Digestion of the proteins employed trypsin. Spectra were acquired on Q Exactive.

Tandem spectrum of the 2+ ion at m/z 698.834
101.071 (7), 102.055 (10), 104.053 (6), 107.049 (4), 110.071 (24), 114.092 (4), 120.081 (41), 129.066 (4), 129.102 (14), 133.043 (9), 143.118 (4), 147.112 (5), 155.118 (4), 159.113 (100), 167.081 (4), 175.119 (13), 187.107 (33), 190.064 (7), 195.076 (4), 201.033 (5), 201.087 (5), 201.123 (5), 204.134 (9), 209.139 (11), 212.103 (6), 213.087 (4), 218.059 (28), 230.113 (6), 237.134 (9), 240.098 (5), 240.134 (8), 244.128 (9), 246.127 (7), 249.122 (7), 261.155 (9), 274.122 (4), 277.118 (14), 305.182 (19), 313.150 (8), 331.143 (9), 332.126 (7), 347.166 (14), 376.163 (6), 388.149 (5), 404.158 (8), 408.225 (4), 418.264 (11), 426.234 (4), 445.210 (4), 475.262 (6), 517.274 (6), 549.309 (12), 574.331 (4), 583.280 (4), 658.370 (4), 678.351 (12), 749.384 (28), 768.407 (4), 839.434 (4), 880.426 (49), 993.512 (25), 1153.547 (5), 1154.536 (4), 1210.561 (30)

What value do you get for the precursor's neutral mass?
The value is 1395.653 Da, the product of (m/z − 1.00728) and 2.

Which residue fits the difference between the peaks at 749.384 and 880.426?
The gap equals 131.042 and corresponds to methionine (M), which has a residue mass of 131.040.

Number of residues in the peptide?
Residue count: 13.

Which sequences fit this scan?
SVGC(cam)IMAEMLTGK (confidence 95%)

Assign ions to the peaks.
y1 +K: 147.112
y2 +G: 204.134
y3 +T: 305.182
y4 +L: 418.264
y5 +M: 549.309
y6 +E: 678.351
y7 +A: 749.384
y8 +M: 880.426
y9 +I: 993.512
y10 +C(cam): 1153.547
y11 +G: 1210.561
b2 +SV: 187.107
b3 +G: 244.128
b4 +C(cam): 404.158
y1-H2O: 129.102
a2: 159.113
a4: 376.163
GC(cam)-CO internal: 190.064
AE internal: 201.087
GC(cam) internal: 218.059
C(cam)I-CO internal: 246.127
C(cam)I internal: 274.122
GC(cam)I internal: 331.143
MAE internal: 332.126
IMAE internal: 445.210
imm(E): 102.055
imm(M): 104.053
imm(C(cam)): 133.043

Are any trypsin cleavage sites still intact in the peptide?
Count: 0.

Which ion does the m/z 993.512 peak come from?
m/z 993.512 is identified as y9, representing the last 9 residues (IMAEMLTGK), charge 1+.